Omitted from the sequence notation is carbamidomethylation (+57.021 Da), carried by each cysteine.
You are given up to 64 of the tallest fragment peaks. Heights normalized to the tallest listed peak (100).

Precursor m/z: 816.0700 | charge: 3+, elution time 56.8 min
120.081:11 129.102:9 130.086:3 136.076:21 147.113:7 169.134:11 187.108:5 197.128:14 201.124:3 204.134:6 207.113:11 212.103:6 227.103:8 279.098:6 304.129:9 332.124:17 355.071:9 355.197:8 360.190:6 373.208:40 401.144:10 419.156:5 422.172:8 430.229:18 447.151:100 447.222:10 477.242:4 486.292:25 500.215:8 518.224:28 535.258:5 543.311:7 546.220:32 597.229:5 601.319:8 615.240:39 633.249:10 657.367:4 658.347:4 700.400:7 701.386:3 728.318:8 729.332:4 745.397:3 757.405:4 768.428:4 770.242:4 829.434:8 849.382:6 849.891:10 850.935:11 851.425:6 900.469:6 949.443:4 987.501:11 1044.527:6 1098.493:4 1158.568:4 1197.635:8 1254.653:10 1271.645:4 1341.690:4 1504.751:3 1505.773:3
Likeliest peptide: (-17.03)-QGYDVSIPVYSPLSAEVDLPEKG
Posterior probability: 99%
Other candidates: n/a
Modifications: cyclisation to pyroglutamate on the N-terminus
Formula: C111H168N24O38
Bond coverage: 14 of 22
Protein's organism: Homo sapiens
Assigned peaks: 204.134: y2, 430.229: y4, 543.311: y5, 658.347: y6, 757.405: y7, 1044.527: y10, 1254.653: y12, 1341.690: y13, 1504.751: y14, 850.935: y16 2+, 332.124: b3, 447.151: b4, 546.220: b5, 633.249: b6, 187.108: y2-NH3, 615.240: b6-H2O, 728.318: b7-H2O, 304.129: a3, 419.156: a4, 518.224: a5, 169.134: int(PV-CO), 197.128: int(PV), 201.124: int(SI), 227.103: int(PE), 279.098: int(YD), 355.197: int(PEK), 360.190: int(PVY), 447.222: int(PVYS), 136.076: immonium Y

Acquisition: The sample comes from Homo sapiens. The experiment used HCD for fragmentation.